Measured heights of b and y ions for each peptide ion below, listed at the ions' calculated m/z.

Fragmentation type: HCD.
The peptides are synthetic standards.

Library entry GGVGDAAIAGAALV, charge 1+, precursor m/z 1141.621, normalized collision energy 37
115.050 3 b2
214.119 35 b3
231.170 11 y2
271.140 100 b4
386.167 88 b5
457.204 42 b6
528.241 67 b7
641.325 12 b8
712.362 8 b9

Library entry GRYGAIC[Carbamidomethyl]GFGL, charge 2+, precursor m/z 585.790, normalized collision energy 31
132.102 29 y1
189.123 64 y2
214.130 7 b2
336.192 11 y3
389.687 4 b7++
393.213 4 y4
418.198 7 b8++
434.215 3 b4
491.732 5 b9++
505.252 18 b5
553.244 10 y5
618.336 53 b6
778.366 37 b7
835.388 100 b8
982.456 63 b9
1039.478 39 b10

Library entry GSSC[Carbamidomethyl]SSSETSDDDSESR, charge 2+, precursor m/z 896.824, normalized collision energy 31
145.061 4 b2
262.151 22 y2
391.194 6 y3
392.123 6 b4
478.226 26 y4
566.188 5 b6
593.253 18 y5
708.279 25 y6
823.306 28 y7
910.338 67 y8
1011.386 100 y9
1140.429 44 y10
1227.461 59 y11
1314.493 61 y12
1401.525 44 y13